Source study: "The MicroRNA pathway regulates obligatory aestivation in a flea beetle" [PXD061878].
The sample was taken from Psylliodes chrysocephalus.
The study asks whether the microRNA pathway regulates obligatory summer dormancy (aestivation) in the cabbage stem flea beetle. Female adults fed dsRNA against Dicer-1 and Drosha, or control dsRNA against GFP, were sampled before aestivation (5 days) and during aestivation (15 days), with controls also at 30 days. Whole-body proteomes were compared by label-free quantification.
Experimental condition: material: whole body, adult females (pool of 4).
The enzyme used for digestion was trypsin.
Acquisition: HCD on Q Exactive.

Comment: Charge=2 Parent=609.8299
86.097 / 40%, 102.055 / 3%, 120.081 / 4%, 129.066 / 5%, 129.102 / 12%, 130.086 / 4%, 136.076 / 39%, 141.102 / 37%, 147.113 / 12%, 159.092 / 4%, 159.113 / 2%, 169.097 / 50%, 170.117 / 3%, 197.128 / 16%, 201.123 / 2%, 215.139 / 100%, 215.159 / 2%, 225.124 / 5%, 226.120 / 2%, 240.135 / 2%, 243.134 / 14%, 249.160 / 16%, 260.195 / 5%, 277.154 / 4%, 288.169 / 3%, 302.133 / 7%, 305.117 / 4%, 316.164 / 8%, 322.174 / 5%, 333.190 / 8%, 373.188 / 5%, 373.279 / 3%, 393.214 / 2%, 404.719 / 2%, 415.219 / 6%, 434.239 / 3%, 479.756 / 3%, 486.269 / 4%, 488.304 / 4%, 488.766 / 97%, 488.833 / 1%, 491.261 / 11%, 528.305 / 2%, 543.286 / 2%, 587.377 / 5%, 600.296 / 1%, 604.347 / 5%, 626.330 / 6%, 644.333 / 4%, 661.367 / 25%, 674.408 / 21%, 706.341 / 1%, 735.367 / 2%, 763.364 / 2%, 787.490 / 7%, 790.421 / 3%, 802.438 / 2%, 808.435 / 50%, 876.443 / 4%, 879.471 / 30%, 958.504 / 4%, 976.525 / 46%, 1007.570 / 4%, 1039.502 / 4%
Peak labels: imm. L/I (86.097), a1+ (102.055), imm. F (120.081), y1-H2O+ (129.102), y1-NH3+ (130.086), internal-PA-CO (141.102), y1+ (147.113), imm. W (159.092), internal-PA (169.097), a2+ (215.139), b2-H2O+ (225.124), b2+ (243.134), y2-NH3+ (316.164), b3-H2O+ (322.174), y2+ (333.190), internal-PAFG (373.188), b4-H2O+ (393.214), y7++ (404.719), y3+ (434.239), y9-H2O++ (479.756), internal-PAFGL (486.269), y9++ (488.766), y4+ (491.261), y5+ (604.347), y6-NH3+ (644.333), y6+ (661.367), y7-H2O+ (790.421), y7+ (808.435), y8+ (879.471), y9+ (976.525)
Likeliest peptide: EIPAFGLGTWK
Match confidence: very high
Also possible: none
Modified residues: none | Calculated mass: 1217.6445 Da | Error: +0.6 ppm | Residues whose order the peaks leave open: E1-I2